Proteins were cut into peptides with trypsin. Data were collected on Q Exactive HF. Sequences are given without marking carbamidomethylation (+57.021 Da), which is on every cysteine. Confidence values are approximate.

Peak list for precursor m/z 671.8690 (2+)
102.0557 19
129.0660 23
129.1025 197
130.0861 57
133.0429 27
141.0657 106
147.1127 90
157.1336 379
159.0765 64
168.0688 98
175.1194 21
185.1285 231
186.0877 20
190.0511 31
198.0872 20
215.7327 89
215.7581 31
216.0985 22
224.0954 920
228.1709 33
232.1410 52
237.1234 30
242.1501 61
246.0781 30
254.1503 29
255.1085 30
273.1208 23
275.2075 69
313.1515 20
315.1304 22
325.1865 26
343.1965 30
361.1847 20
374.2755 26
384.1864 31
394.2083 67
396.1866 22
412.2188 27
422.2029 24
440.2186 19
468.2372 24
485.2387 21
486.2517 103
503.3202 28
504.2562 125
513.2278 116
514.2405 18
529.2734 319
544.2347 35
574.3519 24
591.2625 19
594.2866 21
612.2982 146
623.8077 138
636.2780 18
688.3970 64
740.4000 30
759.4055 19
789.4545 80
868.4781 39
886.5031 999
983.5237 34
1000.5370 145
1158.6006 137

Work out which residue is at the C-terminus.
That is lysine (K).

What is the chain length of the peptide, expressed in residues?
Length: 13 residues.

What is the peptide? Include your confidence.
ALGTNPTNAEVKK (prob. 99%)

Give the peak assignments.
102.0557 imm E
129.1025 y1-H2O
130.0861 y1-NH3
141.0657 int. GT-H2O
147.1127 y1
157.1336 a2
159.0765 int. GT
185.1285 b2
186.0877 int. NA
198.0872 int. TN-H2O
216.0985 int. TN
228.1709 int. VK
242.1501 b3
255.1085 int. GTN-H2O
273.1208 int. GTN
275.2075 y2
313.1515 int. TNP
315.1304 int. NAE
325.1865 b4-H2O
343.1965 b4
374.2755 y3
384.1864 int. PTNA
440.2186 b5-NH3
503.3202 y4
513.2278 int. PTNAE
574.3519 y5
612.2982 int. PTNAEV
688.3970 y6
789.4545 y7
868.4781 y8-H2O
886.5031 y8
983.5237 y9-NH3
1000.5370 y9
1158.6006 y11

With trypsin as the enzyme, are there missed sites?
The peptide has 1, after K12.

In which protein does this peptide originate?
Myosin light chain 1/3, skeletal muscle isoform (Myl1, P05977), residues 75 to 87.